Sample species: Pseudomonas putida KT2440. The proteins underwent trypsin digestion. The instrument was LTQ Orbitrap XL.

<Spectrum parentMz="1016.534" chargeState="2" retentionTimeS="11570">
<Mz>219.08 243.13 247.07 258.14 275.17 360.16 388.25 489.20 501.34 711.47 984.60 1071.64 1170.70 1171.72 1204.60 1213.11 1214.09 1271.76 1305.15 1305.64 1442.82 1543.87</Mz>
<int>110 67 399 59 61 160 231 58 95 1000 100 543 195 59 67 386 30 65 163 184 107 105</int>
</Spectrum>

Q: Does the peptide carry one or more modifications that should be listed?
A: None to report.

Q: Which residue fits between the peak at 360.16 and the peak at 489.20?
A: The match is glutamate (E): gap 129.04, residue mass 129.04.

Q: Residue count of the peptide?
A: The peptide is 19 residues long.

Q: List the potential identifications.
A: DMLETGNTVSSSVPLLLQK (very strong)

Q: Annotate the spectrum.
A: 275.17: y2; 388.25: y3; 501.34: y4; 711.47: y6; 984.60: y9; 1071.64: y10; 1170.70: y11; 1271.76: y12; 1442.82: y14; 1543.87: y15; 247.07: b2; 360.16: b3; 489.20: b4; 258.14: y2-NH3; 219.08: a2; 243.13: int(LE)

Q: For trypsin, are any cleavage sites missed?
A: Missed cleavages: none.

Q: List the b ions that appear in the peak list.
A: b2, b3 and b4.